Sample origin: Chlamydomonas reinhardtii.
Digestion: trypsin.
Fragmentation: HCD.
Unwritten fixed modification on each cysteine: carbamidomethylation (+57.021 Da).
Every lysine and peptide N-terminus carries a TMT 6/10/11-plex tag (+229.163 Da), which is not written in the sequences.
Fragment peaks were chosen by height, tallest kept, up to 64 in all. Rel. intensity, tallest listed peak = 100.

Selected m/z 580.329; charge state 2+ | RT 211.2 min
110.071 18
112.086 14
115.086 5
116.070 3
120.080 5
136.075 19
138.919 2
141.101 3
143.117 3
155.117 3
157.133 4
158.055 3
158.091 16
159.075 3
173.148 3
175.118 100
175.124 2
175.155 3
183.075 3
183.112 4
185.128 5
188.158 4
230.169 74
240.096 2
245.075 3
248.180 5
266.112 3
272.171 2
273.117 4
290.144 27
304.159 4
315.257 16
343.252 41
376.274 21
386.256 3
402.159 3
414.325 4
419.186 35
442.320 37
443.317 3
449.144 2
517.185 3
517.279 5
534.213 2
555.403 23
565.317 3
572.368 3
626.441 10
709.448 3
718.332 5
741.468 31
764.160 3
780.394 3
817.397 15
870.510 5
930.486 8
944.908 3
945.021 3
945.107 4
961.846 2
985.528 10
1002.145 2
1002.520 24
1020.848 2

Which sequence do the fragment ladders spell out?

From precursor m/z 580.329 and charge 2+, the neutral mass comes to 1158.643 Da.

The y series goes from the C-terminus, and its starting value is water plus a proton (19.018):
y1 175.118: +156.100 = R
y2 290.144: +115.026 = D
y3 419.186: +129.042 = E
y4 534.213: +115.027 = D
y6 718.332: +184.119 = a gap that fits A + L/I (order open)
y7 817.397: +99.065 = V
Last y ion to MH+: 342.25 = L/I with the terminal +229.16

From a start of one proton (1.007), the b ions read from the N-terminal end:
b1 343.252: +342.245 = L/I with the terminal +229.16
b2 442.320: +99.068 = V
b3 555.403: +113.083 = L/I
b4 626.441: +71.038 = A
b5 741.468: +115.027 = D
b6 870.510: +129.042 = E
b7 985.528: +115.018 = D
Taking water and the last b ion from MH+ leaves 156.11 = R

The peptide matched here is LVIADEDR; its mass is calculated as 1158.645 Da. Telling L from I takes more than these masses.

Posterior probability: 0.99
Assigned peaks:
175.118 → y(1)
290.144 → y(2)
419.186 → y(3)
534.213 → y(4)
718.332 → y(6)
817.397 → y(7)
343.252 → b(1)
442.320 → b(2)
555.403 → b(3)
626.441 → b(4)
741.468 → b(5)
870.510 → b(6)
985.528 → b(7)
158.091 → y(1)-NH3
273.117 → y(2)-NH3
402.159 → y(3)-NH3
517.185 → y(4)-NH3
315.257 → a(1)
414.325 → a(2)
157.133 → internal-IA-CO
185.128 → internal-IA
245.075 → internal-DE
112.086 → immonium R-NH3
230.169 → cleaved tag